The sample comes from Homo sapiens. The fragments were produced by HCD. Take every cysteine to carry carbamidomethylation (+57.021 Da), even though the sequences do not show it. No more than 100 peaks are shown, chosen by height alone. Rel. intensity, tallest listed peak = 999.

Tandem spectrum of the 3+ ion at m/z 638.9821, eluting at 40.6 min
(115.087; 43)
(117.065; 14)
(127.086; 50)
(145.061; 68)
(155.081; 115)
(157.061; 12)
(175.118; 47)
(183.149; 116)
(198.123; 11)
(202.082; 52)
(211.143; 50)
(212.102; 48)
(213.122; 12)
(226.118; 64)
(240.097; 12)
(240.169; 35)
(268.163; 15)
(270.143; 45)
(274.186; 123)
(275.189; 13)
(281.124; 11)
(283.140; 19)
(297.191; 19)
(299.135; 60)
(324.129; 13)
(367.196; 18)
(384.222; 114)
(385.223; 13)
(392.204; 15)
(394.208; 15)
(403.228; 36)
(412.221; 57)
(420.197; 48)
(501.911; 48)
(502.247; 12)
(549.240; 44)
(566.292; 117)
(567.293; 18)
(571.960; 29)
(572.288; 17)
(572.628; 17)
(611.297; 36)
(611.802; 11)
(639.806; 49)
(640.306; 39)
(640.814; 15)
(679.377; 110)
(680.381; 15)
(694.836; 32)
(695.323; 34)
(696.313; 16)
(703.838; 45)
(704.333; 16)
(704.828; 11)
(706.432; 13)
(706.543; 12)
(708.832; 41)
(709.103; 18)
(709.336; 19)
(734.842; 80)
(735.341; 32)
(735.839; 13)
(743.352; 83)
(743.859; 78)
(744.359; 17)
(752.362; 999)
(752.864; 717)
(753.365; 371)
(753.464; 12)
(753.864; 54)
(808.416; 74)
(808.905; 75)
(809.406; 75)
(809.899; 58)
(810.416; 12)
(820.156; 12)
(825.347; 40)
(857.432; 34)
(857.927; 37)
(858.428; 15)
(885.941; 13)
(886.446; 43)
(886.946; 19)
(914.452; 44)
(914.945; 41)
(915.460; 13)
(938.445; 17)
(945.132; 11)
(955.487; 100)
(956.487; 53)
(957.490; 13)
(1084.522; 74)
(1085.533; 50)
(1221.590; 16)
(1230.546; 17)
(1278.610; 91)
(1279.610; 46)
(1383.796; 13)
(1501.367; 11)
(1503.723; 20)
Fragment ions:
175.118,y1
274.186,y2
403.228,y3
566.292,y4
679.377,y5
808.416,y6
955.487,y7
1084.522,y8
1221.590,y9
611.297,y9 2+
1278.610,y10
703.838,y11 2+
1503.723,y12
752.362,y12 2+
808.905,y13 2+
857.432,y14 2+
571.960,y14 3+
885.941,y15 2+
914.452,y16 2+
145.061,b2
202.082,b3
299.135,b4
412.221,b5
694.836,y11-H2O 2+
695.323,y11-NH3 2+
743.352,y12-H2O 2+
281.124,b4-H2O
394.208,b5-H2O
117.065,a2
384.222,a5
127.086,internal-GP-CO
155.081,internal-GP
183.149,internal-PL-CO
198.123,internal-PQ-CO
211.143,internal-PL
212.102,internal-GGP
226.118,internal-PQ
268.163,internal-GPL
283.140,internal-PQG
324.129,internal-GHE
420.197,internal-PQGH
549.240,internal-PQGHE
696.313,internal-PQGHEF
275.189,y2 iso1
385.223,a5 iso1
567.293,y4 iso1
611.802,y9 2+ iso1
680.381,y5 iso1
704.333,y11 2+ iso1
743.859,y12-H2O 2+ iso1
744.359,y12-H2O 2+ iso2
752.864,y12 2+ iso1
753.365,y12 2+ iso2
753.864,y12 2+ iso3
809.406,y13 2+ iso1
857.927,y14 2+ iso1
858.428,y14 2+ iso2
956.487,y7 iso1
957.490,y7 iso2
1085.533,y8 iso1
1279.610,y10 iso1
Putative IDs:
* SGGPLPQGHEFELYEVR [almost certain, 99%]
PTMs: none; Calculated mass: 1913.9272 Da; Precursor mass error: -1.4 ppm; Intensity explained: 83%; Protein: Carbonic anhydrase-related protein (CA8, P35219); Position in protein: 100-116; Organism: Homo sapiens